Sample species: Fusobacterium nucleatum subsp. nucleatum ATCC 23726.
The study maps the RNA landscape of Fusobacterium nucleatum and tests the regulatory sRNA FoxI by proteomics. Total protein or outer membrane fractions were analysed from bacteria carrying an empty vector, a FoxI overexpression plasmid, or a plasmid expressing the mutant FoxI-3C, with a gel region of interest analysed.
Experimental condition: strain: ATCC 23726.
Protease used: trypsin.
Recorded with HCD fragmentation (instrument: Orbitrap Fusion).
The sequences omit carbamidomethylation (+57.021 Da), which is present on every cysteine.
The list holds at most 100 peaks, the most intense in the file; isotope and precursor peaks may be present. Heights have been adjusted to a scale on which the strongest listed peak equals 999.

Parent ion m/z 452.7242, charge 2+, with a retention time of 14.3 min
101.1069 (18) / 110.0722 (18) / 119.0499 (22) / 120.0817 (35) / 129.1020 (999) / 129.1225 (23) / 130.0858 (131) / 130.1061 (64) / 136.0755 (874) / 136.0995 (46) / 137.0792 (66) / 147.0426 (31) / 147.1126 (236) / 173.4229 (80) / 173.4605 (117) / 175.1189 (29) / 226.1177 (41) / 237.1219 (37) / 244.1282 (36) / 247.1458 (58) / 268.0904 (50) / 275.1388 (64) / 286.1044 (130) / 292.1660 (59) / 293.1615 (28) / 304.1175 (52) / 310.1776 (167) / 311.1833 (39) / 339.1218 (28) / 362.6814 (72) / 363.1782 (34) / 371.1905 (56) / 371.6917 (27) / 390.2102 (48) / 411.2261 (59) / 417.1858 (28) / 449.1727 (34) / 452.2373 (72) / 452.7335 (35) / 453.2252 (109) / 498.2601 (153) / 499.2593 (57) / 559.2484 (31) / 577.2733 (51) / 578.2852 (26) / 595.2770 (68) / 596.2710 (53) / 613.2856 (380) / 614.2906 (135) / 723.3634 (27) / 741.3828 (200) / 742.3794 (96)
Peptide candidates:
- YKDSTYK	99%
Calculated monoisotopic mass: 903.4338 Da; Intensity explained: 80%; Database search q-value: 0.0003; Protein: Dihydrofolate synthase/folylpolyglutamate synthase (folC, D5RA58); Location: 221-227; Neutral mass: 903.434 Da
Fragment ions: y1 = 147.11 | y2 = 310.18 | y3 = 411.23 | y4 = 498.26 | y5 = 613.29 | y6 = 741.38 | y6 2+ = 371.19 | b2 = 292.17 | b5 = 595.28 | y1-H2O = 129.10 | y1-NH3 = 130.09 | y5-NH3 = 596.27 | y6-H2O = 723.36 | y6-NH3 2+ = 362.68 | b2-NH3 = 275.14 | b5-H2O = 577.27 | int KD = 244.13 | int DST-H2O = 286.10 | int DST = 304.12 | immonium K = 101.11 | immonium Y = 136.08 | y1-H2O iso1 = 130.11 | immonium Y iso1 = 137.08 | y2 iso1 = 311.18 | y6 2+ iso1 = 371.69 | y4 iso1 = 499.26 | y5 iso1 = 614.29 | y6 iso1 = 742.38